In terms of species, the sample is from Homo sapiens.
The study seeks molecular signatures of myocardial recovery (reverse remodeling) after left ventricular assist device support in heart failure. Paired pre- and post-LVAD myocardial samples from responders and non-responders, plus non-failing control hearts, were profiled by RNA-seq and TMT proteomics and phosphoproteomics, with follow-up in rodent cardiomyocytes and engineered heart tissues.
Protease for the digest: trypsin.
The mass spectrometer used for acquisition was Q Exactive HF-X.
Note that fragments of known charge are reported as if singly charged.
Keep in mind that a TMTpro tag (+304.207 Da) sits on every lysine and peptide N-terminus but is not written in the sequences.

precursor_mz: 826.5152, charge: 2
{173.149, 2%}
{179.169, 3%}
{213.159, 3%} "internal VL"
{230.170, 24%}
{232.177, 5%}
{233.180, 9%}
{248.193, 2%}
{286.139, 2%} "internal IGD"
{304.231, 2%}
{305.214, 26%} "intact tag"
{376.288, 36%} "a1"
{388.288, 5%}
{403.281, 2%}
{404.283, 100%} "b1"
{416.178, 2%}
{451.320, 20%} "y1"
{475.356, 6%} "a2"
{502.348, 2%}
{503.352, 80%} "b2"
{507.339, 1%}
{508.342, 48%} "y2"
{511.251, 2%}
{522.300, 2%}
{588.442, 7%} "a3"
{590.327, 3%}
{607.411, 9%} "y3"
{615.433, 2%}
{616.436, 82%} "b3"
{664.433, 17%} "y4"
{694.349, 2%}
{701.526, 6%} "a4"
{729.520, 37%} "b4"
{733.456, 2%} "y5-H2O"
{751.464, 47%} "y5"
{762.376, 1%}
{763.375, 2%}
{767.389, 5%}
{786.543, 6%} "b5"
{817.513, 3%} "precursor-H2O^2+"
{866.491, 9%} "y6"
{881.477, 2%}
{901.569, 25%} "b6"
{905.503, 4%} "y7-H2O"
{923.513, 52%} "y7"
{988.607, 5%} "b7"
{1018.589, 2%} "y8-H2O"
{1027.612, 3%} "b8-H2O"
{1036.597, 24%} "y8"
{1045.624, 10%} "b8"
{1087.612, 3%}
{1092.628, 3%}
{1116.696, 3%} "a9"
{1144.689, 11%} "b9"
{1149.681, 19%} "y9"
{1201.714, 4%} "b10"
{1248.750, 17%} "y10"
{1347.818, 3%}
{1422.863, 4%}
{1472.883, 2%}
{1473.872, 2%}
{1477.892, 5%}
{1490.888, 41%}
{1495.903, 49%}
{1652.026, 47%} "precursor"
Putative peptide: VVLIGDSGVGK
Probability: 0.99
Modified residues: only the fixed ones
Formula: C62[13C]14H132N14[15N]4O21
Explained intensity: 80%
Measured neutral mass: 1651.016 Da
Residues whose order the peaks leave open: none